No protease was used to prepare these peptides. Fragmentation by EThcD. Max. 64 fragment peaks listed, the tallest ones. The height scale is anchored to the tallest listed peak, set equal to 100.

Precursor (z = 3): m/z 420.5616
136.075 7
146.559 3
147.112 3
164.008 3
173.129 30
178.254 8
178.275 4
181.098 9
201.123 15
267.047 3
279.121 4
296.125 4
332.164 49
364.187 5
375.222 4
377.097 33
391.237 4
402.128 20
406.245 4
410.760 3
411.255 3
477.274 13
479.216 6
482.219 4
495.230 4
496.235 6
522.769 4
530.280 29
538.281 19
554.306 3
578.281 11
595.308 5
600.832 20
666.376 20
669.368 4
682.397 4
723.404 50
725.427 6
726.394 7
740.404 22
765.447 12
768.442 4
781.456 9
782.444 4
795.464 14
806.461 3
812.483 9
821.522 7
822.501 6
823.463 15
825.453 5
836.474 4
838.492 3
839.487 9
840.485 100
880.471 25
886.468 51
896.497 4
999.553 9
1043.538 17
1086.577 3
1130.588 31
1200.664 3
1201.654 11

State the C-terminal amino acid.
That is lysine (K).

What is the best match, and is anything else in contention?
SIYDVKYLMK
Confidence in the match: 99%

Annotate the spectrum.
- 147.112: y1
- 391.237: y3
- 554.306: y4
- 682.397: y5
- 781.456: y6
- 896.497: y7
- 530.280: y8++
- 375.222: z3
- 538.281: z4
- 666.376: z5
- 765.447: z6
- 880.471: z7
- 1043.538: z8
- 201.123: b2
- 364.187: b3
- 479.216: b4
- 578.281: b5
- 496.235: c4
- 595.308: c5
- 723.404: c6
- 886.468: c7
- 999.553: c8
- 1130.588: c9
- 495.230: c4-H
- 173.129: a2
- 136.075: Y immonium